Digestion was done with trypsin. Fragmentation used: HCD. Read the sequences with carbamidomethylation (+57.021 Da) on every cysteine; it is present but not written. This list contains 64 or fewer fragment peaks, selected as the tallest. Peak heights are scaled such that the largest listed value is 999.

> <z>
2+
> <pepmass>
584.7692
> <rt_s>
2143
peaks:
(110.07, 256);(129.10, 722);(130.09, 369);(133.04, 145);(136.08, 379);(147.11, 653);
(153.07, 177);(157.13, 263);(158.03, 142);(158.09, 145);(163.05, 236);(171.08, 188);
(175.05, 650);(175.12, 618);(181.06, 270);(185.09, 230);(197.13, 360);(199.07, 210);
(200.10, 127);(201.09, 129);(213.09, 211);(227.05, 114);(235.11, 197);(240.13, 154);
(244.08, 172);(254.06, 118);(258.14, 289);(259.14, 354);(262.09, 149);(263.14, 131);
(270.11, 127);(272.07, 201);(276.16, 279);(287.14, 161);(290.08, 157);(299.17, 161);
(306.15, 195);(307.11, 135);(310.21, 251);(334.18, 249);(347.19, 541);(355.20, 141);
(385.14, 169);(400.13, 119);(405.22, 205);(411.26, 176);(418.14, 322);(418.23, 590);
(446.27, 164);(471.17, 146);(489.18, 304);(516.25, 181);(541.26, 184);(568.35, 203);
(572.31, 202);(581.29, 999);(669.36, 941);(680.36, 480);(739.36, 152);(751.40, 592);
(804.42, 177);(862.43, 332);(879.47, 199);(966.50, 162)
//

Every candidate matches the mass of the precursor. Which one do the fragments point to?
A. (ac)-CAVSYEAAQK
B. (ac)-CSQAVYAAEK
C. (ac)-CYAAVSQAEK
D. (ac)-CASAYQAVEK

B = (ac)-CSQAVYAAEK. Ion types: b and y; matched: 2 for A, 12 for B, 4 for C and 3 for D.

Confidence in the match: 99%
Identified fragments:
| m/z | ion |
|---|---|
| 129.10 | y1-H2O+ |
| 130.09 | y1-NH3+ |
| 133.04 | Imm-C(cam) |
| 136.08 | Imm-Y |
| 147.11 | y1+ |
| 175.05 | a1+ |
| 200.10 | internal QA |
| 201.09 | internal AE |
| 235.11 | internal YA |
| 258.14 | y2-H2O+ |
| 262.09 | a2+ |
| 263.14 | internal VY |
| 272.07 | b2-H2O+ |
| 276.16 | y2+ |
| 287.14 | internal SQA |
| 290.08 | b2+ |
| 299.17 | internal QAV |
| 306.15 | internal YAA |
| 334.18 | internal AVY |
| 347.19 | y3+ |
| 400.13 | b3-H2O+ |
| 405.22 | internal AVYA |
| 418.14 | b3+ |
| 418.23 | y4+ |
| 471.17 | b4-H2O+ |
| 489.18 | b4+ |
| 581.29 | y5+ |
| 680.36 | y6+ |
| 751.40 | y7+ |
| 862.43 | y8-NH3+ |
| 879.47 | y8+ |
| 966.50 | y9+ |